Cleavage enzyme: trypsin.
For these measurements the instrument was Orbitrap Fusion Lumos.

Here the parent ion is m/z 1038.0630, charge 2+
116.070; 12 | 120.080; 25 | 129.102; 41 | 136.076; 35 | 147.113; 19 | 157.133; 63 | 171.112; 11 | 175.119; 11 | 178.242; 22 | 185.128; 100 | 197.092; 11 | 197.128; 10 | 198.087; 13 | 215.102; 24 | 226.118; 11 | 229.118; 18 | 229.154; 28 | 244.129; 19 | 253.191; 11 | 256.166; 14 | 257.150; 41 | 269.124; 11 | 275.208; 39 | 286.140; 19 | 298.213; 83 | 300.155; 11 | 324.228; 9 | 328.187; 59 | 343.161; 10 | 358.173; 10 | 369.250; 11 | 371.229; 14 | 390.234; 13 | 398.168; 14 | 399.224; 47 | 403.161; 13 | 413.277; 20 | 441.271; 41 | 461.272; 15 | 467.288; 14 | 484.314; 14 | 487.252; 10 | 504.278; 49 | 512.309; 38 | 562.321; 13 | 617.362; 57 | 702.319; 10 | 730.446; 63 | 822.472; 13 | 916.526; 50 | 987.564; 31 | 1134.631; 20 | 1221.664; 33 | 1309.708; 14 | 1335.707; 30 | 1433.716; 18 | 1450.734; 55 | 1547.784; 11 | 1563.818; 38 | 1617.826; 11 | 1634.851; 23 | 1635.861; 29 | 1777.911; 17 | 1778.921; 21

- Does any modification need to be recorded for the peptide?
  Yes, record methylation on E4.

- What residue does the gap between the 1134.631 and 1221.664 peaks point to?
  The gap comes to 87.033. The residue that fits is serine (S), residue mass 87.032.

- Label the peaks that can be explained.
  imm. F (120.080); y1-H2O (129.102); y1 (147.113); a2 (157.133); b2 (185.128); int E[Methyl]A-H2O (197.092); int E[Methyl]A (215.102); int LD (229.118); int IE[Methyl]-CO (229.154); int DK (244.129); int IE[Methyl] (257.150); y2 (275.208); b3 (298.213); int ALD (300.155); int IE[Methyl]A (328.187); int LDN (343.161); int NDK (358.173); y3 (390.234); a4 (413.277); b4 (441.271); a5 (484.314); y4-NH3 (487.252); y4 (504.278); b5 (512.309); y5 (617.362); y6 (730.446); y7 (916.526); y8 (987.564); y9 (1134.631); y10 (1221.664); y11 (1335.707); y12-NH3 (1433.716); y12 (1450.734); y13 (1563.818); y14-NH3 (1617.826); y14 (1634.851); y14 iso1 (1635.861); y15 (1777.911); y15 iso1 (1778.921)

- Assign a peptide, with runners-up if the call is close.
    AIIE[Methyl]ALDNSFAWLLNDKK | 0.90

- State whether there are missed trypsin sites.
  Missed sites: 1, after K17.